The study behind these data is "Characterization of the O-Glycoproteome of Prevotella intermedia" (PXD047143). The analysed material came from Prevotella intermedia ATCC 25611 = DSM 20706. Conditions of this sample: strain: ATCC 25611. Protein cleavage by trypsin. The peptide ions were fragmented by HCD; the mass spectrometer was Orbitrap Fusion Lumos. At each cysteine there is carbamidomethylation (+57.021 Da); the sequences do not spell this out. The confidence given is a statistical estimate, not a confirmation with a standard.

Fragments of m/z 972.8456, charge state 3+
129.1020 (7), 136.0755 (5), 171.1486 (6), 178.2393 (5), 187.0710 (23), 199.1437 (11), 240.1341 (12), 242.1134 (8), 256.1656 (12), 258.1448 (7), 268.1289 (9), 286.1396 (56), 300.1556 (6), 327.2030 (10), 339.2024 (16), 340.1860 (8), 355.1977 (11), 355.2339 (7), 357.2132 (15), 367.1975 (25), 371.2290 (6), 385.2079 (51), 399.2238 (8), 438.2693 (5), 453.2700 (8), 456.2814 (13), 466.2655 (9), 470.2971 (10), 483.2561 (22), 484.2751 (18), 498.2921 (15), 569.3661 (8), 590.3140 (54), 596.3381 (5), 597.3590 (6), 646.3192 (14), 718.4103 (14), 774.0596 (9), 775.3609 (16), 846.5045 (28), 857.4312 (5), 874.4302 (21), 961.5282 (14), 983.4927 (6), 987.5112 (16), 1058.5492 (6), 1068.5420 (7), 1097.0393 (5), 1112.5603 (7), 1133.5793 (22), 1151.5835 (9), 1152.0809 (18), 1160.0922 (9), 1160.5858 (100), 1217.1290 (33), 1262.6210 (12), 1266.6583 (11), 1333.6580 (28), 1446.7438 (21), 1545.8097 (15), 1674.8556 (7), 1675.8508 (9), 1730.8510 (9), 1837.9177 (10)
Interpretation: EGVVVLPSGLQYEVIAEGN[Deamidated]DKKPSATSK
Probability: 95%
Alternatives: nothing close
Mods: deamidation on N19 | Chemical formula: C128H210N32O45 | Error: +0.7 ppm | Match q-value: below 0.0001
What each peak is:
y6	590.3140
y7	718.4103
y8	846.5045
y9	961.5282
y11	1133.5793
y12	1262.6210
y13	1333.6580
y14	1446.7438
y15	1545.8097
y16	1674.8556
y17	1837.9177
y18²⁺	983.4927
y20²⁺	1068.5420
y22²⁺	1160.5858
y23²⁺	1217.1290
y24²⁺	1266.6583
b2	187.0710
b3	286.1396
b4	385.2079
b5	484.2751
b6	597.3590
y1-H2O	129.1020
y10-H2O	1058.5492
y22-H2O²⁺	1151.5835
y22-NH3²⁺	1152.0809
b3-H2O	268.1289
b4-H2O	367.1975
b5-H2O	466.2655
a3	258.1448
a4	357.2132
a5	456.2814
a6	569.3661
int. VV-CO	171.1486
int. VV	199.1437
int. PSG	242.1134
int. GVV	256.1656
int. LPSG	355.1977
int. GVVV	355.2339
int. PSGLQ	483.2561
int. PSGLQY	646.3192
Y immonium	136.0755
y16 13C	1675.8508